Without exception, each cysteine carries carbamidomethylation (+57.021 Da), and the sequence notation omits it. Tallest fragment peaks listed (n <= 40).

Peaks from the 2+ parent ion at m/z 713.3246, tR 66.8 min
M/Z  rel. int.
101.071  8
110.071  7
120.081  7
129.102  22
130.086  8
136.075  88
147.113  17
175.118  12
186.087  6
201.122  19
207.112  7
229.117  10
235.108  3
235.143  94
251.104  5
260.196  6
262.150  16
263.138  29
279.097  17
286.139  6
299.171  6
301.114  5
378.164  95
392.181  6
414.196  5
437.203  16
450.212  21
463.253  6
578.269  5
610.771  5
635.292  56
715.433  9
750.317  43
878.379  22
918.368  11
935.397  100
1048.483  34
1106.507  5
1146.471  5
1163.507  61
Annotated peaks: 175.118 [y1 +R], 262.150 [y2 +S], 450.212 [y4 +GM], 578.269 [y5 +Q], 635.292 [y6 +G], 750.317 [y7 +D], 878.379 [y8 +Q], 935.397 [y9 +G], 1048.483 [y10 +L], 1163.507 [y11 +D], 263.138 [b2 +VY], 378.164 [b3 +D], 918.368 [y9-NH3], 235.143 [a2], 186.087 [int(GQ)], 201.122 [int(DL-CO)], 229.117 [int(DL)], 251.104 [int(YD-CO)], 279.097 [int(YD)], 286.139 [int(DLG)], 299.171 [int(LGQ)], 301.114 [int(GQD)], 392.181 [int(YDL)], 414.196 [int(DLGQ)], 101.071 [immonium Q], 136.075 [immonium Y]
Match: VYDLGQDGQGMSR
Confidence: confident, 99%
Also possible: n/a
PTMs: none
Molecular formula: C58H92N18O22S
Theoretical neutral mass: 1424.6354 Da
Mass error: -0.5 ppm
Explained intensity: 86%
Neutral mass: 1424.635 Da
Order not fixed by the main ion series: V1-Y2, G10-M11

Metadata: Biological source: Homo sapiens. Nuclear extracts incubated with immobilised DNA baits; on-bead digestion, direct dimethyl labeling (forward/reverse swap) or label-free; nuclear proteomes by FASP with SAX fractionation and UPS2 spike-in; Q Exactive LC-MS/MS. Sample details: strain: K562; treatment: none (nuclear proteome); extract: nuclear extract, FASP digest; method: label-free, SAX fractionation; fraction: SAX pH 8. Tandem mass spectra were obtained by HCD.